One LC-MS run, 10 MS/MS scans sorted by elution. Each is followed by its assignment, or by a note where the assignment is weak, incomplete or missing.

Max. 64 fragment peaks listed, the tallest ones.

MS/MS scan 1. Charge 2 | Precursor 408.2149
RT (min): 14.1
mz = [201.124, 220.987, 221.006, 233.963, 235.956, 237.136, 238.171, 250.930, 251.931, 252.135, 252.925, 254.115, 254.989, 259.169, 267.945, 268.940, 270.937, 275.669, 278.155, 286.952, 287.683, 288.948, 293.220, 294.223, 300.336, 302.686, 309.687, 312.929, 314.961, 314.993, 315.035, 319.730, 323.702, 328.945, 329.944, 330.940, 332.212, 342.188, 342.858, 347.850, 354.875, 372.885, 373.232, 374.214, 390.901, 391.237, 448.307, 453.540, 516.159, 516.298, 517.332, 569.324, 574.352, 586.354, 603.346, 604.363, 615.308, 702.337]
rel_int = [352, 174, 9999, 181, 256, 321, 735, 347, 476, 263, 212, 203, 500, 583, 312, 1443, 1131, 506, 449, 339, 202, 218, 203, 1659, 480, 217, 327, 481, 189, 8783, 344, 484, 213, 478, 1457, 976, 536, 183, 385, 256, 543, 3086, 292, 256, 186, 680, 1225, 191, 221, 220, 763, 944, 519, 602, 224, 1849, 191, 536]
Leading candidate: LSS[Phospho]PISK[Label:2H(4)] - low, 50% or LSS[Phospho]PLSK[Label:2H(4)] - very low, 25%
Fragment assignments, assuming the first: {"238.171": "y2", "448.307": "y4", "615.308": "y5", "702.337": "y6", "201.124": "b2", "517.332": "y5-H3PO4", "259.169": "y5-H3PO4²⁺", "604.363": "y6-H3PO4", "302.686": "y6-H3PO4²⁺"}

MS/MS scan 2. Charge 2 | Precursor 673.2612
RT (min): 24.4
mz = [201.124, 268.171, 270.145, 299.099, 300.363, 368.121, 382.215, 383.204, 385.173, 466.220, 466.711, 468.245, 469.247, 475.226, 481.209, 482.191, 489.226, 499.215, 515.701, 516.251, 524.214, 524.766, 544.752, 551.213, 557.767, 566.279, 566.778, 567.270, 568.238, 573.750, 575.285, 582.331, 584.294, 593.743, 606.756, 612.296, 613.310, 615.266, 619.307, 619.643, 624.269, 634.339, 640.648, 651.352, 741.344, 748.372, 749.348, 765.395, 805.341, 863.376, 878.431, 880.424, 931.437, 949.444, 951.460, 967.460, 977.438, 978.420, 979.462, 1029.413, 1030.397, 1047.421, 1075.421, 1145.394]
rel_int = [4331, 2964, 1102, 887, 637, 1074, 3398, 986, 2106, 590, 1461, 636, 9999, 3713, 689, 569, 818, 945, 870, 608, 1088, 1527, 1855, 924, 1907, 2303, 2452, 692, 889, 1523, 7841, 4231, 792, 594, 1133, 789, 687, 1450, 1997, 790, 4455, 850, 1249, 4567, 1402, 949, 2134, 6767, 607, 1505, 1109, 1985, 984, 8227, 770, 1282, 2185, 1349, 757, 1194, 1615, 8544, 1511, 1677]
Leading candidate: TVS[Phospho]DNS[Phospho]LSNSR[Label:13C(6)] - very high, 99%
Fragment assignments: {"268.171": "y2", "382.215": "y3", "469.247": "y4", "582.331": "y5", "863.376": "y7", "1145.394": "y9", "201.124": "b2", "368.121": "b3", "651.352": "y6-H3PO4", "765.395": "y7-H3PO4", "383.204": "y7-H3PO4²⁺", "880.424": "y8-H3PO4", "1047.421": "y9-H3PO4", "524.214": "y9-H3PO4²⁺", "573.750": "y10-H3PO4²⁺", "270.145": "b3-H3PO4", "385.173": "b4-H3PO4", "499.215": "b5-H3PO4", "624.269": "precursor-H3PO4²⁺"}

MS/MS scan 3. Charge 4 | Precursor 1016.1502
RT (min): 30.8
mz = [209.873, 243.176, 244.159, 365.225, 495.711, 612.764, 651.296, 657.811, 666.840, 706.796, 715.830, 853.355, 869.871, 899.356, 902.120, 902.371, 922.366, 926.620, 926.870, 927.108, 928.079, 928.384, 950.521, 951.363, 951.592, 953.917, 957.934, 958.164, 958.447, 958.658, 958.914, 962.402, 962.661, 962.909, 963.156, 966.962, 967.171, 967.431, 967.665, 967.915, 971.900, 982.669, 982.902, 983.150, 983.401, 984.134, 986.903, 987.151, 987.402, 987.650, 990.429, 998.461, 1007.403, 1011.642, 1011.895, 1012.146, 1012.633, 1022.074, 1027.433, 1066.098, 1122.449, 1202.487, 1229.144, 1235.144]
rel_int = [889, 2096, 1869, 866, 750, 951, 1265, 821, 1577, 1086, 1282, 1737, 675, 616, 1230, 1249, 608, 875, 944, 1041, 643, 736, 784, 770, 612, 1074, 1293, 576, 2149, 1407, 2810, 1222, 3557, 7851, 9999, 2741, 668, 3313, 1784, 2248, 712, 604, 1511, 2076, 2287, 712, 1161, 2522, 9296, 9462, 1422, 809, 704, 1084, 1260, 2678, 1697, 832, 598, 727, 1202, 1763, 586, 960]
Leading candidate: QK[Label:2H(4)]PES[Phospho]DDDS[Phospho]DR[Label:13C(6)]ENK[Label:2H(4)]GEDTEMQNDSFHSDSHMDR[Label:13C(6)] - low, 40% or QK[Label:2H(4)]PESDDDS[Phospho]DR[Label:13C(6)]ENK[Label:2H(4)]GEDT[Phospho]EMQNDSFHSDSHMDR[Label:13C(6)] - very low, 10%
Fragment assignments, assuming the first: {"651.296": "y5", "853.355": "y7", "990.429": "y8", "495.711": "y8²⁺", "612.764": "y10²⁺", "971.900": "y16²⁺", "1122.449": "y19²⁺", "984.134": "y32⁴⁺", "243.176": "b2-H2O", "244.159": "b2-NH3", "953.917": "b16-H3PO4²⁺", "1011.642": "precursor-H2O⁴⁺", "1011.895": "precursor-NH3⁴⁺", "1012.146": "precursor-NH3⁴⁺ M+1"}

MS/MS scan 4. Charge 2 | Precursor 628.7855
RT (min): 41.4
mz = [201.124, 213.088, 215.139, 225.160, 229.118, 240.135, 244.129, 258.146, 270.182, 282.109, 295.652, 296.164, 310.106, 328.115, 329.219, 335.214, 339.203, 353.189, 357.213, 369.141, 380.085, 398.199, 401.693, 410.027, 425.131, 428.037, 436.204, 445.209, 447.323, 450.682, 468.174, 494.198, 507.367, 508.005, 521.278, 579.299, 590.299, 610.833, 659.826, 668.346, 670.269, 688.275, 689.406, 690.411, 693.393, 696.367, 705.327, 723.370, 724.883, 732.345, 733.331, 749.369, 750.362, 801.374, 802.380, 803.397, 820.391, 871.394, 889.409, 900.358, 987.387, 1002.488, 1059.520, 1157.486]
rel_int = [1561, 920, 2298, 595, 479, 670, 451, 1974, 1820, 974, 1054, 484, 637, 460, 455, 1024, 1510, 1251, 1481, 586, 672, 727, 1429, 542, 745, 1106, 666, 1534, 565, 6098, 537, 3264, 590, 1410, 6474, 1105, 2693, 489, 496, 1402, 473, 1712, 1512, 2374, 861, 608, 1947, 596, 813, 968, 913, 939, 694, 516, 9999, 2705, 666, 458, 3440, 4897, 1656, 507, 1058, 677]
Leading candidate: VGLSPDS[Phospho]PAGDR[Label:13C(6)] - very high, 99%
Fragment assignments: {"296.164": "y2", "353.189": "y3", "521.278": "y5", "688.275": "y6", "900.358": "y8", "450.682": "y8²⁺", "987.387": "y9", "494.198": "y9²⁺", "1157.486": "y11", "270.182": "b3", "357.213": "b4", "590.299": "y6-H3PO4", "670.269": "y6-H2O", "295.652": "y6-H3PO4²⁺", "705.327": "y7-H3PO4", "802.380": "y8-H3PO4", "401.693": "y8-H3PO4²⁺", "889.409": "y9-H3PO4", "445.209": "y9-H3PO4²⁺", "1002.488": "y10-H3PO4", "1059.520": "y11-H3PO4", "339.203": "b4-H2O", "329.219": "a4", "201.124": "int LS", "213.088": "int PD", "240.135": "int GLS-H2O", "258.146": "int GLS", "380.085": "int PDS[Phospho]"}

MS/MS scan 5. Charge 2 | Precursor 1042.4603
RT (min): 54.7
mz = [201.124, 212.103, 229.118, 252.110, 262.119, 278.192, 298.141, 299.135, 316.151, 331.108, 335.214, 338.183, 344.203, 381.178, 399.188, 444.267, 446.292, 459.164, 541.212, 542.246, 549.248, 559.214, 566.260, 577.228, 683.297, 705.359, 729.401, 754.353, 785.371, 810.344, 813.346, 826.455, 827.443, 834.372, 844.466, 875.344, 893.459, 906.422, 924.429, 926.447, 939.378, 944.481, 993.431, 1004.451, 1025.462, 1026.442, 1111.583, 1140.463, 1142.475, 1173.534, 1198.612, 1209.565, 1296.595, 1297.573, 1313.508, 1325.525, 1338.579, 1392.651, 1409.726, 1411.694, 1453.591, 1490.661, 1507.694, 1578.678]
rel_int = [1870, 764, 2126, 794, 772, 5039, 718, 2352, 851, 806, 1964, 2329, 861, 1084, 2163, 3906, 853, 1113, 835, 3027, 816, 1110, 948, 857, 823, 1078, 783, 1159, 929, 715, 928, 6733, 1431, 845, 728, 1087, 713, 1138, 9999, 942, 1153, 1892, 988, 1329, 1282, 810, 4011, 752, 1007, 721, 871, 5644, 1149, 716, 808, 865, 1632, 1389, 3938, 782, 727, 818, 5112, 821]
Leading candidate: DISTC[Carbamidomethyl]PNSPSTPPSTPS[Phospho]PR[Label:13C(6)] - very high, 99%
Fragment assignments: {"278.192": "y2", "542.246": "y4", "924.429": "y8", "1209.565": "y11", "1296.595": "y12", "1507.694": "y14", "754.353": "y14²⁺", "834.372": "y15²⁺", "229.118": "b2", "316.151": "b3", "577.228": "b5", "444.267": "y4-H3PO4", "729.401": "y7-H3PO4", "810.344": "y7-NH3", "826.455": "y8-H3PO4", "906.422": "y8-H2O", "1111.583": "y11-H3PO4", "1198.612": "y12-H3PO4", "1409.726": "y14-H3PO4", "1490.661": "y14-NH3", "705.359": "y14-H3PO4²⁺", "785.371": "y15-H3PO4²⁺", "298.141": "b3-H2O", "399.188": "b4-H2O", "559.214": "b5-H2O", "1142.475": "b11-H2O", "201.124": "a2", "212.103": "int PN", "299.135": "int PNS", "459.164": "int C[Carbamidomethyl]PNS"}

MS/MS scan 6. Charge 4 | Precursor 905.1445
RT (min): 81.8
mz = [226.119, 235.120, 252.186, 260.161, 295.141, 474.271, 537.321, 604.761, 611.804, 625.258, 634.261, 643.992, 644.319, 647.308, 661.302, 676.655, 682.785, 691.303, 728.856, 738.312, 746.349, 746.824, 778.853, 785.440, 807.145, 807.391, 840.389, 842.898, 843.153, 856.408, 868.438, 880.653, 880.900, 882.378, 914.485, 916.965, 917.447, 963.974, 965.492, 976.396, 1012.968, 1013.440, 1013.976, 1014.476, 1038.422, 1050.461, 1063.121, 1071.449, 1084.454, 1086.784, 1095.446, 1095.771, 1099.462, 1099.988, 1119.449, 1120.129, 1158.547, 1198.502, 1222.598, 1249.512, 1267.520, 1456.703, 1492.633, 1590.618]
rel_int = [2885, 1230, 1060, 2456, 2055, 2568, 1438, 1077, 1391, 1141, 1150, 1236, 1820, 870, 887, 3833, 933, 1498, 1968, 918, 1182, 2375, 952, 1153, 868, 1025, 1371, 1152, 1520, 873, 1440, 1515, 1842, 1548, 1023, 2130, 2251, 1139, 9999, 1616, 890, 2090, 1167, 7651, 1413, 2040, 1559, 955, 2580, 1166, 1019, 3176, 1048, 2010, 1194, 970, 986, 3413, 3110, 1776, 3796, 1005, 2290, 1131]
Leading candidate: TPQMHGTEMANS[Phospho]PQPPPLS[Phospho]PHPC[Carbamidomethyl]DVVDEGVTK[Label:2H(4)] - high, 90%
Fragment assignments: {"252.186": "y2", "537.321": "y5", "1222.598": "y11", "611.804": "y11²⁺", "1456.703": "y13", "728.856": "y13²⁺", "1014.476": "y18²⁺", "676.655": "y18³⁺", "882.378": "b8", "1084.454": "b10", "1198.502": "b11", "1590.618": "b14", "260.161": "y5-H2O²⁺", "868.438": "y16-H3PO4²⁺", "916.965": "y17-H3PO4²⁺", "1267.520": "b12-H3PO4", "634.261": "b12-H3PO4²⁺", "682.785": "b13-H3PO4²⁺", "1492.633": "b14-H3PO4", "746.824": "b14-H3PO4²⁺", "880.653": "precursor-H3PO4⁴⁺", "226.119": "int PQ", "235.120": "int PH", "880.900": "precursor-H3PO4⁴⁺ M+1"}

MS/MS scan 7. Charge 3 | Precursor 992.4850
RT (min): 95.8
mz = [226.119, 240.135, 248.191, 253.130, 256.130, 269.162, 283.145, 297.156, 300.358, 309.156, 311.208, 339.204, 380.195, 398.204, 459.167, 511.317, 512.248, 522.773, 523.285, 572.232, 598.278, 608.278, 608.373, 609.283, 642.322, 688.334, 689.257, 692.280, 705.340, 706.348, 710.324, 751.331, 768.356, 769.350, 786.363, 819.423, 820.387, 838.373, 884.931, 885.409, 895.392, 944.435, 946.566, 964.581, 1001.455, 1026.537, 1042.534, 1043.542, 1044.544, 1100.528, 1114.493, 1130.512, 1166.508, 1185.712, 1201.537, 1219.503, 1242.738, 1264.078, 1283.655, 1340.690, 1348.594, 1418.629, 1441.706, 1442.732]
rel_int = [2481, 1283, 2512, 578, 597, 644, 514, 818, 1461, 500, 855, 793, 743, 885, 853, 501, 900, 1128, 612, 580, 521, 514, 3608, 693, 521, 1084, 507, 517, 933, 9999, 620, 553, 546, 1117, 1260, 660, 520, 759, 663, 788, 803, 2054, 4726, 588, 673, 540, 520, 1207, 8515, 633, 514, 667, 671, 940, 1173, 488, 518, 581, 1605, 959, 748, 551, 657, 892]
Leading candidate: ETSTNGPVSQEAFSVTGPAAPGALPPPS[Phospho]PK[Label:2H(4)] - high, 90%
Fragment assignments: {"248.191": "y2", "512.248": "y4", "609.283": "y5", "706.348": "y6", "819.423": "y7", "1044.544": "y10", "522.773": "y10²⁺", "1283.655": "y13", "1340.690": "y14", "786.363": "b8", "1001.455": "b10", "1130.512": "b11", "1201.537": "b12", "1348.594": "b13", "511.317": "y5-H3PO4", "608.373": "y6-H3PO4", "688.334": "y6-H2O", "946.566": "y10-H3PO4", "1026.537": "y10-H2O", "1185.712": "y13-H3PO4", "1242.738": "y14-H3PO4", "572.232": "b6-H2O", "768.356": "b8-H2O", "769.350": "b8-NH3", "1418.629": "b14-NH3", "226.119": "int GPA", "240.135": "int PAA", "256.130": "int TGP", "297.156": "int GPAA", "339.204": "int PGAL", "459.167": "int PPPS[Phospho]"}

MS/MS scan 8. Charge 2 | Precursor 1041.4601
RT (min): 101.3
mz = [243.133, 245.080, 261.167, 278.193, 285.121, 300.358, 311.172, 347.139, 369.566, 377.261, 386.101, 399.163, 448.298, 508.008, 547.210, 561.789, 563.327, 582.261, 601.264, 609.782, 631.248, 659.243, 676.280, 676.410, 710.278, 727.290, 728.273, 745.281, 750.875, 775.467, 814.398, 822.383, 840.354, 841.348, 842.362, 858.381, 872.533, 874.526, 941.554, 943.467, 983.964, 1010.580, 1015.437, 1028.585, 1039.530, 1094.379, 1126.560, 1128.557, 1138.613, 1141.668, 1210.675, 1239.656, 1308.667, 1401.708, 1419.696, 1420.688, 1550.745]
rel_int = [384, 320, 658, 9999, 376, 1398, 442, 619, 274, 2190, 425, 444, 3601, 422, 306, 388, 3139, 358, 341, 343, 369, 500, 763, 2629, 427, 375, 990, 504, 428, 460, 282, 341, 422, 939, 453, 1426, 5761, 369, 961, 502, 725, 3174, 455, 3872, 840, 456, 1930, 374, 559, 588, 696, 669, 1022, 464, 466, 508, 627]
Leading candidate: AGMSSNQS[Phospho]ISS[Phospho]PVLDAVPR[Label:13C(6)] - high, 95%
Fragment assignments: {"278.193": "y2", "377.261": "y3", "448.298": "y4", "563.327": "y5", "676.410": "y6", "872.533": "y8", "1039.530": "y9", "1126.560": "y10", "1239.656": "y11", "347.139": "b4", "676.280": "b7", "261.167": "y2-NH3", "941.554": "y9-H3PO4", "1028.585": "y10-H3PO4", "1141.668": "y11-H3PO4", "1308.667": "y12-H3PO4", "659.243": "b7-NH3", "858.381": "b9-H3PO4"}

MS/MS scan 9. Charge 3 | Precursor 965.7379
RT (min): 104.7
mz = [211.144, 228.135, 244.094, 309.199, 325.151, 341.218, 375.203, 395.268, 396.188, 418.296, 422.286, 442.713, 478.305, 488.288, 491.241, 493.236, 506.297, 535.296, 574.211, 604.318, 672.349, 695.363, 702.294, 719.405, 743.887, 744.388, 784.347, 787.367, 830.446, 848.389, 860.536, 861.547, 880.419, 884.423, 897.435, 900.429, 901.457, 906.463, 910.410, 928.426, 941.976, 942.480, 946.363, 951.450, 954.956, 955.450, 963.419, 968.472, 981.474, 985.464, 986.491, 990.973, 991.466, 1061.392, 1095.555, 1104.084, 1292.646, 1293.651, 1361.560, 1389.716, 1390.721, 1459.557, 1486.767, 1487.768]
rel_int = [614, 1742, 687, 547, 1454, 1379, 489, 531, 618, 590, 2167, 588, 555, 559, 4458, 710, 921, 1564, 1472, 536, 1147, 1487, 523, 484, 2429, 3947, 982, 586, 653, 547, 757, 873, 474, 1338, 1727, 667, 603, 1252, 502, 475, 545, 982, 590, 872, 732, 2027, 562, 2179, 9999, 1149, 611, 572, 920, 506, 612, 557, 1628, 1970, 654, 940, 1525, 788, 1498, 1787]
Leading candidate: VQLLGADGLEQDVGET[Phospho]EDDES[Phospho]PEQR[Label:13C(6)] - high, 90%
Fragment assignments: {"309.199": "y2", "535.296": "y4", "702.294": "y5", "946.363": "y7", "1061.392": "y8", "228.135": "b2", "341.218": "b3", "604.318": "y5-H3PO4", "848.389": "y7-H3PO4", "963.419": "y8-H3PO4"}

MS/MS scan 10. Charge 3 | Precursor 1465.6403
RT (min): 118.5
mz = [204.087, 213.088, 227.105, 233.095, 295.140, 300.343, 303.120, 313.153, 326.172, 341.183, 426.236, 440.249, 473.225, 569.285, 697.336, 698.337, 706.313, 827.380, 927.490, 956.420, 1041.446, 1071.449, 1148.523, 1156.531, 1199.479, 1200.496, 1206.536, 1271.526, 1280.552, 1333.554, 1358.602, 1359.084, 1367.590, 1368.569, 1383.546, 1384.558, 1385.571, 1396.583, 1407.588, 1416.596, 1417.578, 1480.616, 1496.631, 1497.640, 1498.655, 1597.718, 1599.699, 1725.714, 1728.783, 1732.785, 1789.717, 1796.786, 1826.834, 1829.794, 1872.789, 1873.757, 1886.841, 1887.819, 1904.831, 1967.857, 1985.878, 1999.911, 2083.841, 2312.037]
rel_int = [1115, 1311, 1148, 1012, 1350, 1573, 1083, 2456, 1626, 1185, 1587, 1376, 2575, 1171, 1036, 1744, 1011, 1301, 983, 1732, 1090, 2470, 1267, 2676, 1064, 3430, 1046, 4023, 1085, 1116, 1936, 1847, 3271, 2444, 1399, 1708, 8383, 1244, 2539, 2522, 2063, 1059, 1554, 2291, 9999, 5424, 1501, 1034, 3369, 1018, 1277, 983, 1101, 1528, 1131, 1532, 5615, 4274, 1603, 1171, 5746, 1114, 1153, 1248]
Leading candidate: VASTMTDGANT[Phospho]MIEHDDTLPSQLGTMVINAEDEEEEGTMK[Label:2H(4)] - low, 40% or VASTMTDGANTMIEHDDT[Phospho]LPSQLGTMVINAEDEEEEGTMK[Label:2H(4)] - very low, 35% or VAS[Phospho]TMTDGANTMIEHDDTLPSQLGTMVINAEDEEEEGTMK[Label:2H(4)] - very low, 5%
Fragment assignments, assuming the first: {"440.249": "y4", "569.285": "y5", "698.337": "y6", "827.380": "y7", "956.420": "y8", "1071.449": "y9", "1200.496": "y10", "1271.526": "y11", "1385.571": "y12", "1498.655": "y13", "1597.718": "y14", "1728.783": "y15", "1829.794": "y16", "1886.841": "y17", "1999.911": "y18", "2312.037": "y21", "1156.531": "y21²⁺", "706.313": "b7", "2083.841": "b19", "1480.616": "y13-H2O", "341.183": "b4-H2O", "1872.789": "b18-H3PO4", "1985.878": "b19-H3PO4", "1904.831": "b35-H2O²⁺", "233.095": "int TM", "295.140": "int PSQ-H2O", "313.153": "int PSQ", "426.236": "int LPSQ"}

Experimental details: The sample was prepared from Homo sapiens. Sample conditions: strain: Jurkat (CD22BBz CAR clone) co-incubated with NALM6; material: cells; time: 15 min co-incubation; extract: phosphopeptides (TiO2 and Fe-NTA enrichment); fraction: high pH fraction 6. The peptides come from proteins digested with trypsin. Fragment spectra were generated by HCD and measured on Q Exactive HF-X.